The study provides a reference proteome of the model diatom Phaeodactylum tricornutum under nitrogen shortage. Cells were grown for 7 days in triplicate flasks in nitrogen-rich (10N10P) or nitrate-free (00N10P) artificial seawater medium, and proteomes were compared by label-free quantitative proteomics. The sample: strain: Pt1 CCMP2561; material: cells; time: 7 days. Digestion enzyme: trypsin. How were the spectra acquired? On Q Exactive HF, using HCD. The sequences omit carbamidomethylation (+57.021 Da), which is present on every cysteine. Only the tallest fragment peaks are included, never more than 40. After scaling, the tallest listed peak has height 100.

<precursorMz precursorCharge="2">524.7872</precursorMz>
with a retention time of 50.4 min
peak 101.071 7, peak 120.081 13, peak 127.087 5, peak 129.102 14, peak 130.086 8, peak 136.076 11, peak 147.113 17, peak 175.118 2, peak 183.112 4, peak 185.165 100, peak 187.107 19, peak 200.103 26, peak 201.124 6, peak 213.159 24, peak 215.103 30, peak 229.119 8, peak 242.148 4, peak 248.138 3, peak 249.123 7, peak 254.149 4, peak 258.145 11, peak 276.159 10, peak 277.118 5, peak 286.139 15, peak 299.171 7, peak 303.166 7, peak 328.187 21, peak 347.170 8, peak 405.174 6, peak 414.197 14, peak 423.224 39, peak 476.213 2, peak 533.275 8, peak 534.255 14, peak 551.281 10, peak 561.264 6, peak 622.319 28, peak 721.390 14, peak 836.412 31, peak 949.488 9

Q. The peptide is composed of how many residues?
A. Number of residues: 9.

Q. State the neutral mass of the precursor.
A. Applying (m/z − 1.00728) × 2 yields 1047.560 Da.

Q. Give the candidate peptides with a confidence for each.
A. VLDVAQFEK
Certainty: secure, 99%

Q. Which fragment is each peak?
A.
101.071: Q immonium
120.081: F immonium
129.102: y1-18
130.086: y1-17
147.113: y1
185.165: a2
187.107: int(DV-28)
200.103: int(AQ)
201.124: int(LD-28)
213.159: b2
215.103: int(DV)
229.119: int(LD)
249.123: int(FE-28)
258.145: y2-18
277.118: int(FE)
286.139: int(DVA)
299.171: int(VAQ)
328.187: b3
347.170: int(AQF)
405.174: int(QFE)
414.197: int(DVAQ)
423.224: y3
476.213: int(AQFE)
533.275: y4-18
534.255: y4-17
551.281: y4
622.319: y5
721.390: y6
836.412: y7
949.488: y8

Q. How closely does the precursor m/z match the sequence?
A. With a calculated m/z of 524.7873, the error comes to -0.2 ppm.

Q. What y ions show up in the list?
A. y1, y3, y4, y5, y6, y7 and y8.

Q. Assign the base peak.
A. That's a2 at m/z 185.165, in other words the first 2 residues (VL), charge 1+, minus CO.